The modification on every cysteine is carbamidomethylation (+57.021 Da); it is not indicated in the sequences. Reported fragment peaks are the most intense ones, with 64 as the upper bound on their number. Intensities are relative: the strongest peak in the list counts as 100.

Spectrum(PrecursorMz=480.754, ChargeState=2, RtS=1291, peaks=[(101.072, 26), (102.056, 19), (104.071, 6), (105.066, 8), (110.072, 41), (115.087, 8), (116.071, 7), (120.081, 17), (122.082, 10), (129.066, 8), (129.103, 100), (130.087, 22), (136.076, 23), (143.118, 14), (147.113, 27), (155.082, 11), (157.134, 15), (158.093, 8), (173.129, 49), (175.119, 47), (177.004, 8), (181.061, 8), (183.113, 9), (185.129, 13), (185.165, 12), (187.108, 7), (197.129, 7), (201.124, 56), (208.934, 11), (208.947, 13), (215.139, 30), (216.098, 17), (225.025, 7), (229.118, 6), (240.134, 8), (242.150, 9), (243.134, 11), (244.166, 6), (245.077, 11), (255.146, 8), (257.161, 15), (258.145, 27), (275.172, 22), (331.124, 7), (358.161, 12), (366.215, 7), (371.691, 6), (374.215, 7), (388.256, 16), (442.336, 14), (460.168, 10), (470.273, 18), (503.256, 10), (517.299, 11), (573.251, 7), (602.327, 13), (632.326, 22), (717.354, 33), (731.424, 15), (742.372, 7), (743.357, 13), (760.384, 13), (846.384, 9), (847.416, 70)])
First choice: ISQDELQK
Certainty: firm, 99%
Also possible: -
Calculated mass: 959.4924 Da
Matched intensity: 51%
Bonds covered: 7 of 7
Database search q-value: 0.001
Stretches of unproven order: none
Marked peaks:
101.072	imm. Q
102.056	imm. E
129.103	y1-H2O
130.087	y1-NH3
147.113	y1
173.129	a2
183.113	b2-H2O
201.124	b2
257.161	y2-H2O
258.145	y2-NH3
275.172	y2
331.124	SQD internal
358.161	DEL internal
371.691	y6-H2O(2+)
388.256	y3
460.168	SQDE internal
517.299	y4
573.251	b5
632.326	y5
742.372	y6-H2O
743.357	y6-NH3
760.384	y6
847.416	y7

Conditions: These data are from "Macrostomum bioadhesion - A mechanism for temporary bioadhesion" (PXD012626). Sample from Macrostomum lignano. Recorded for this sample: strain: DV1. Digestion enzyme: trypsin. The instrument in this experiment was Q Exactive; ions were fragmented by HCD.